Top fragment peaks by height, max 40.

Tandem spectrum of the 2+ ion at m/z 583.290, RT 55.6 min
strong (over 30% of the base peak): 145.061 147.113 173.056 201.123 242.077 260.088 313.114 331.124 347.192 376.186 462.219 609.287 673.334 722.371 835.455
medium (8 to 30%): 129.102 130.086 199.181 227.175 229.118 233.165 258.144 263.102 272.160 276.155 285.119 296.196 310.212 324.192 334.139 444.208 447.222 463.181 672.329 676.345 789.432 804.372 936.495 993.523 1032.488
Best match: [Carbamyl]-ESALLFDAEK 99%
Modifications: carbamylation on the N-terminus; Formula: C51H80N12O19; Backbone bonds with an ion: 9 of 9; Source protein: Endoplasmic reticulum aminopeptidase 1 (ERAP1, Q9NZ08); Precursor neutral mass: 1164.565 Da; Residues the ladder does not order: none
Ion assignments:
b2-H2O: 242.077
y5: 609.287
b3-H2O: 313.114
b1: 173.056
y6: 722.371
y3: 347.192
b3: 331.124
y4: 462.219
b2: 260.088
y7: 835.455
a1: 145.061
y1: 147.113
int(LFD): 376.186
int(SAL): 272.160
y2-H2O: 258.144
y9: 993.523
y2: 276.155
y1-H2O: 129.102
int(FDA): 334.139
int(FD): 263.102
b4: 444.208
y1-NH3: 130.086
int(LFDA): 447.222
int(FDAE): 463.181
int(LL): 227.175
int(LL-CO): 199.181

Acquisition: The sample is from Homo sapiens. Conditions of this sample: clinical group: histologically normal; time: adult; material: monocytes; extract: basic reversed-phase peptide fractionation; method: basic reversed-phase fractionation, LTQ Orbitrap Elite; fraction: 21. Enzymatic digestion was performed using trypsin. Dissociation method: HCD.